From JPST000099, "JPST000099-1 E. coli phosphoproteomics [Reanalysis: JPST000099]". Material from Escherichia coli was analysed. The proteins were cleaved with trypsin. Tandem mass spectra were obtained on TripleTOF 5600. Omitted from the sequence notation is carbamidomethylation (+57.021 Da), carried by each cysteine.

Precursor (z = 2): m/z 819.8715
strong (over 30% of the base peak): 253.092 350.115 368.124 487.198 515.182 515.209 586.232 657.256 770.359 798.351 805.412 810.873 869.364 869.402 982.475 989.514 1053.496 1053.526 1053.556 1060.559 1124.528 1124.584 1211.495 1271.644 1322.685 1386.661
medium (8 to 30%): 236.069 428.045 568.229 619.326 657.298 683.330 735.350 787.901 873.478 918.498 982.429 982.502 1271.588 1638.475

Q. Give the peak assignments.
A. y5 = 683.330 | y6 = 798.351 | y7 = 869.402 | y8 = 982.475 | y9 = 1053.496 | y10 = 1124.528 | y11 = 1271.588 | y12 = 1386.661 | b2 = 253.092 | b3 = 368.124 | b4 = 515.182 | b5 = 586.232 | b6 = 657.256 | b7 = 770.359 | y5-CH4SO = 619.326 | y9-CH4SO = 989.514 | b3-H2O = 350.115 | b5-H2O = 568.229 | a4 = 487.198 | prec-H2O++ = 810.873

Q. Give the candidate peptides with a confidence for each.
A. DHDFAAIADFDM[+15.9949]VR (confidence 99%)

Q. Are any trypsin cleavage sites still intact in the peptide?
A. Missed cleavages: none.

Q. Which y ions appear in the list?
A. y5, y6, y7, y8, y9, y10, y11 and y12.